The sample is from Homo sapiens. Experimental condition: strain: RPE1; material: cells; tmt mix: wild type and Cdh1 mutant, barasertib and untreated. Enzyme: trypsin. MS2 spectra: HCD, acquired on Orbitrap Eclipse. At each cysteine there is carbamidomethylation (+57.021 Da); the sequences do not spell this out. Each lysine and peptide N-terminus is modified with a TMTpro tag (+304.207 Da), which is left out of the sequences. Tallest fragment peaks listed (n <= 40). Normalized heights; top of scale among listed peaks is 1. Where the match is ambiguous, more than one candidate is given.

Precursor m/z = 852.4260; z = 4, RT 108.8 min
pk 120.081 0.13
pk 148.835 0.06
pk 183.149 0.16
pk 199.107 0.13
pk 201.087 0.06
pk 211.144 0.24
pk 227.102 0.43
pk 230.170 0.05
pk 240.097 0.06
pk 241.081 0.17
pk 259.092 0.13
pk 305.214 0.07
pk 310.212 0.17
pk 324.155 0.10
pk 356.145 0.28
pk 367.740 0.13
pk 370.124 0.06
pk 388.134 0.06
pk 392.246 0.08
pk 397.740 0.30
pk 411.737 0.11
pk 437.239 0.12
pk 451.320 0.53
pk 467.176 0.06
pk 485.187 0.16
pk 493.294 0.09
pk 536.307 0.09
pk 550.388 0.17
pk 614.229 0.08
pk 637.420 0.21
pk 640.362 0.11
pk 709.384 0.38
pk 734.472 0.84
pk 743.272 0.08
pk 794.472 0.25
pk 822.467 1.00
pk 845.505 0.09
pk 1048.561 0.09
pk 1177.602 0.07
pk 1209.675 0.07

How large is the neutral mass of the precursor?
The m/z less the proton mass (1.00728), all multiplied by 4, is 3405.675 Da.

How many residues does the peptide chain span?
The peptide has 24 residues.

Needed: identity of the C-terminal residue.
K, lysine.

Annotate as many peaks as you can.
mz,ion
451.320,y1 +K
550.388,y2 +V
637.420,y3 +S
734.472,y4 +P
367.740,y4++
1209.675,y8
392.246,b1 +S
493.294,b2 +T
640.362,b3 +F
310.212,y3-H2O++
845.505,y5-NH3
709.384,b4-H3PO4
822.467,b5-H3PO4
1048.561,b7-H3PO4
1177.602,b8-H3PO4
183.149,internal LP-CO
199.107,internal PE-CO
201.087,internal AE
211.144,internal LP
227.102,internal PE
241.081,internal EE-H2O
259.092,internal EE
324.155,internal PEP
356.145,internal PEE
370.124,internal EEE-H2O
388.134,internal EEE
437.239,internal PEPL
485.187,internal PEEE
536.307,internal PEPLV
614.229,internal PEEEE
743.272,internal PEEEEE
120.081,Imm-F
305.214,cleaved tag

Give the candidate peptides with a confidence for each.
1. STFS(+79.97)LPEEEEEPEPLVFAEQPSVK: very high

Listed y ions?
y1, y2, y3, y4 and y8.

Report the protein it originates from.
E3 ubiquitin-protein ligase TRAF7 (TRAF7, Q6Q0C0), residues 105 to 128.

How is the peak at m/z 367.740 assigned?
Ion: y4++. m/z: 367.740. Corresponds to the last 4 residues (PSVK), charge 2+.